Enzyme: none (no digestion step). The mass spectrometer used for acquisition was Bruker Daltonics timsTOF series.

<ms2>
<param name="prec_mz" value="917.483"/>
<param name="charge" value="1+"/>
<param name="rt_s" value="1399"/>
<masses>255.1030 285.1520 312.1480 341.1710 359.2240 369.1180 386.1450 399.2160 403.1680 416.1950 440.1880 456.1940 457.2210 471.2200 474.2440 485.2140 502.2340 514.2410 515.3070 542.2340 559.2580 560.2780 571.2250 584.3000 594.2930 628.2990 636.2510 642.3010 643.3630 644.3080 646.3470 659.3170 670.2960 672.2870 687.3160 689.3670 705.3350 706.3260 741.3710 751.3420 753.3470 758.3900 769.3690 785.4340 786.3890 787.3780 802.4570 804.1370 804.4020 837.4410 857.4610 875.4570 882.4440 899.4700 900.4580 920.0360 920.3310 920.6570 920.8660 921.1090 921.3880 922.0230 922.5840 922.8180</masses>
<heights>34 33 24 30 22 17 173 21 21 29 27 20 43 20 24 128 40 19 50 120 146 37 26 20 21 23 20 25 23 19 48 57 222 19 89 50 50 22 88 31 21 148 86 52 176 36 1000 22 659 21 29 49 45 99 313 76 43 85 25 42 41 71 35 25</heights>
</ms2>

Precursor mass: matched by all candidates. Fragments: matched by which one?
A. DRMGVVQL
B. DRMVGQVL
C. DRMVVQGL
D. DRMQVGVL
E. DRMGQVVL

DRMVGQVL, listed as B. How many b and y ions match? 7 for A, 9 for B, 6 for C, 6 for D and 6 for E.

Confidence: high
Labelled peaks: y7 (802.4570), parent-17 (900.4580), b6-17 (670.2960), b7 (786.3890), a7 (758.3900), b5 (559.2580), b4-17 (485.2140), b5-17 (542.2340), parent-18 (899.4700), b6 (687.3160), b7-17 (769.3690), a6 (659.3170), y7-17 (785.4340), y5 (515.3070), y6 (646.3470), b4 (502.2340), VGQ internal (285.1520), MVGQ internal (416.1950), a4 (474.2440), y3 (359.2240), b3 (403.1680), y4-17 (399.2160)